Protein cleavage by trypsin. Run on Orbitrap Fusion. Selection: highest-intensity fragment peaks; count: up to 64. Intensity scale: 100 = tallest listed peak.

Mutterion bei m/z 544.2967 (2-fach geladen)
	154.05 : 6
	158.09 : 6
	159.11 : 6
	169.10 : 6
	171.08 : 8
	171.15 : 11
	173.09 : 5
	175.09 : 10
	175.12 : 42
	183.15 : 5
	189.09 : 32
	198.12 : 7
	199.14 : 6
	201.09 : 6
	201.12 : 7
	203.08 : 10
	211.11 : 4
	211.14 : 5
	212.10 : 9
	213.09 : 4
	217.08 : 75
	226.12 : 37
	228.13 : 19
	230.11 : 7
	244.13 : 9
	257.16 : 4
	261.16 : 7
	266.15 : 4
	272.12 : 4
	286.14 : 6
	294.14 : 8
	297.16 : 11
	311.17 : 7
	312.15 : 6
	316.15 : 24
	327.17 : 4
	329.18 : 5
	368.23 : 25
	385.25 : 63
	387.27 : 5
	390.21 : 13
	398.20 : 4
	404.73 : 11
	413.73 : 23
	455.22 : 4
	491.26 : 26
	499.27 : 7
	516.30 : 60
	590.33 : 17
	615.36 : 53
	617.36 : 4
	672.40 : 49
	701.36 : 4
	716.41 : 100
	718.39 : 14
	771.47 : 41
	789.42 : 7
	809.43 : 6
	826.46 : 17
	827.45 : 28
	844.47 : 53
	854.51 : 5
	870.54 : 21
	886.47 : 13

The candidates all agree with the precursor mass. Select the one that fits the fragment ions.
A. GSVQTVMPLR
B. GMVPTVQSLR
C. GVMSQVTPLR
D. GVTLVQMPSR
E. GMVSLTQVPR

Option A.

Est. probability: 0.90
Annotation:
716.41 y6
385.25 y3
516.30 y4
615.36 y5
844.47 y7
175.12 y1
226.12 b3-H2O
827.45 y7-NH3
368.23 y3-NH3
413.73 y7-H2O++
228.13 VQ internal
826.46 y7-H2O
212.10 QT-H2O internal
244.13 b3
499.27 y4-NH3
311.17 VQT-H2O internal
201.12 TV internal
230.11 QT internal
158.09 y1-NH3
211.14 PL internal
183.15 PL-CO internal
329.18 VQT internal
455.22 b5-H2O
Another precursor seems to contribute: SEVVEGVIVR (2+, m/z 543.81): b2 217.08, b3 316.15, y3 387.27, y6 672.40, y7 771.47, y8 870.54